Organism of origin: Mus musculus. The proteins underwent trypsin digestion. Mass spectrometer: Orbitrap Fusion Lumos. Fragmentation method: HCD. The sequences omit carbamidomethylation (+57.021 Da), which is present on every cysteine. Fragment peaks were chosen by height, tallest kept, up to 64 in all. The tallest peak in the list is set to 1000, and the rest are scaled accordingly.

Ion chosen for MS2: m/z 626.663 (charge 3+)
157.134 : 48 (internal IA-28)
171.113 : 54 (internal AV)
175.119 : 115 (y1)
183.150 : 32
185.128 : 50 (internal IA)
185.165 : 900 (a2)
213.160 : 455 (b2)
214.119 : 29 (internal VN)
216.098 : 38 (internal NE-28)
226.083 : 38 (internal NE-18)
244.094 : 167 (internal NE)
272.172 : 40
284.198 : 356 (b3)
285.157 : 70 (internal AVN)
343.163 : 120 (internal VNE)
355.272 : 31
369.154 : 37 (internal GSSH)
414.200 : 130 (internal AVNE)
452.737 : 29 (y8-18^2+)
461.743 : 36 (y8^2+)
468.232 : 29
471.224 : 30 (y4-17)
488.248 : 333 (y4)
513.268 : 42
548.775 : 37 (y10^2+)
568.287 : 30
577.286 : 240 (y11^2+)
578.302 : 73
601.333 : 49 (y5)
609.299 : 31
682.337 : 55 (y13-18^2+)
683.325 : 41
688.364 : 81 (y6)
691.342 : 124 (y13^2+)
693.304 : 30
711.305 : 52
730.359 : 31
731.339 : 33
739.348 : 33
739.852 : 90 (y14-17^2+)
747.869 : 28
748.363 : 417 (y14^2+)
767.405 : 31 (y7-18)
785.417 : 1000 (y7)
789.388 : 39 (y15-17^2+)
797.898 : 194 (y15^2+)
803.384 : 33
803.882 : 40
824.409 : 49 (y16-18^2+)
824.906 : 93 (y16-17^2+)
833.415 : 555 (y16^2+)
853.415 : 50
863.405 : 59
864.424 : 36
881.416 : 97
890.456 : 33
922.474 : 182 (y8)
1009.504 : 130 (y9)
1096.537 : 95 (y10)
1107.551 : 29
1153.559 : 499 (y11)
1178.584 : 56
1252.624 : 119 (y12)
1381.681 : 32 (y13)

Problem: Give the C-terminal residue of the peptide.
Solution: R, that is, arginine.

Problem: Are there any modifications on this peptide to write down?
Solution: No, none.

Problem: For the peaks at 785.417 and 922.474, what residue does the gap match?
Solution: The step is 137.057; histidine (H) has residue mass 137.059 and matches it.

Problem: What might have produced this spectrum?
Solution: VIAVNEVGSSHPSLPSER - 99%